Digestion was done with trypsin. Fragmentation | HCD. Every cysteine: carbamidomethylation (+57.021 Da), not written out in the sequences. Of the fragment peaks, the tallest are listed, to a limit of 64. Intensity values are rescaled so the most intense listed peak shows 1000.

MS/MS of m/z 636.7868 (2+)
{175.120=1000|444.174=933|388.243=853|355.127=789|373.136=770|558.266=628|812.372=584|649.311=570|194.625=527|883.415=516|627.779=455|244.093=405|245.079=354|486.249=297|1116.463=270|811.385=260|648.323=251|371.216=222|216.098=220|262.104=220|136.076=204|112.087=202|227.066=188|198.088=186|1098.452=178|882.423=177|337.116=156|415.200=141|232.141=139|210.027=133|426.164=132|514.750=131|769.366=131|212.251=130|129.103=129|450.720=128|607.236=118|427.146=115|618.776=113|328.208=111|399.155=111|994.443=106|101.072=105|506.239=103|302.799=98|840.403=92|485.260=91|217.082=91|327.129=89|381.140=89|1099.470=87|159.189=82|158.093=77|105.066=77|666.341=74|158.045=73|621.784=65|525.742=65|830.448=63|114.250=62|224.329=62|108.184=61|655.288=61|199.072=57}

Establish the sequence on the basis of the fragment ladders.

The neutral mass is 1271.559 Da for the 2+ precursor at m/z 636.7868.

y ladder as read from the C-terminus, with water plus a proton (19.018) as the base:
y1 175.120: +156.102 = R
y3 388.243: +213.123 = a gap that could be G + R, or N + V
y5 666.341: +278.098 = a gap that could be D + Y, or F + M
Step from the last y ion to MH+: 606.23 = a gap, left open

From a start of one proton (1.007), the b ions read from the N-terminal end:
b1 158.045: +157.038 = E with the terminal +27.99
b2 245.079: +87.034 = S
b3 373.136: +128.057 = Q
b4 444.174: +71.038 = A
b5 607.236: +163.062 = Y
b(n) 1098.452: +491.216 = a gap, left open
Step from the last b ion to MH+ less water: 156.10 = R

That gives [+27.9949]-ESQAY<278.098><213.123>R; these steps do not settle the rest.

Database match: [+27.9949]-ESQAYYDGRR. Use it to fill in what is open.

278.098: YD, 278.090 by calculation
213.123: GR, 213.123 by calculation
Peptide mass: 1271.553 Da (calculated).

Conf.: good, 90%
Peaks accounted for: 101.072 imm Q; 112.087 imm R-NH3; 136.076 imm Y; 158.045 b1; 158.093 y1-NH3; 175.120 y1; 198.088 int SQ-H2O; 216.098 int SQ; 217.082 a2; 227.066 b2-H2O; 245.079 b2; 355.127 b3-H2O; 371.216 y3-NH3; 373.136 b3; 388.243 y3; 415.200 y6++; 426.164 b4-H2O; 427.146 b4-NH3; 444.174 b4; 450.720 y7++; 485.260 y4-H2O; 486.249 y4-NH3; 506.239 y8-NH3++; 514.750 y8++; 558.266 y9++; 607.236 b5; 627.779 p-H2O++; 648.323 y5-H2O; 649.311 y5-NH3; 666.341 y5; 811.385 y6-H2O; 812.372 y6-NH3; 882.423 y7-H2O; 883.415 y7-NH3; 1098.452 b9